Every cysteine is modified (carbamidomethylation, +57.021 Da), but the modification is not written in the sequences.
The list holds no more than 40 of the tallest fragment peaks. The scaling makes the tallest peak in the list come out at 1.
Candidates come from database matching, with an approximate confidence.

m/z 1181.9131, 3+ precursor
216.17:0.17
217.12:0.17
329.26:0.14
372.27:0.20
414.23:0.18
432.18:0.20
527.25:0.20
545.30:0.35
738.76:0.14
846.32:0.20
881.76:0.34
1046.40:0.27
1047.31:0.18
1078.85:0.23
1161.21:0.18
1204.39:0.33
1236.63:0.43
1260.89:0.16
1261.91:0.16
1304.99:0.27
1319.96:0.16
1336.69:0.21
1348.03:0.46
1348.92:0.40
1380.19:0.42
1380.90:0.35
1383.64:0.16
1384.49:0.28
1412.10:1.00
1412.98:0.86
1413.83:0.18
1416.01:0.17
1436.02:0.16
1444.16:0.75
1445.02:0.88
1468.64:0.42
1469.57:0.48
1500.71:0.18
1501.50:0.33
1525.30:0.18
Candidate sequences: {"DTSQLLGASSLSNDM[Oxidation]FVASQRPPQGPGAGNLGAGAR": "90%"}
Modified residues: oxidation on M15; Elemental formula: C147H239N47O53S; Calculated monoisotopic mass: 3542.7172 Da; Share of listed intensity explained: 23%; Backbone bonds with an ion: 7 of 35; Protein match: AP2 domain transcription factor AP2XI-5 (AP2XI5, A0A125YFX0); Taxon: Toxoplasma gondii; Residues the ladder does not order: D1-Q4, L6-V17, S19-Q20, P22-L31, G32-R36
Interpreted peaks: y30++ or b29++ 1444.16; b5 545.30; y19++ 881.76; y18++ 846.32; b5-H2O or y6-NH3 527.25; b4 432.18; y5-NH3 or b4-H2O 414.23; b30++ or y31++ 1500.71; y5++ 216.17; y15 1319.96; y16++ 738.76

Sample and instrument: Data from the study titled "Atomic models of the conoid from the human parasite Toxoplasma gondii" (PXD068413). Origin (species): Toxoplasma gondii. The peptides result from digestion with trypsin. Acquired on Orbitrap Eclipse. Fragment m/z values are accurate only to about 0.5.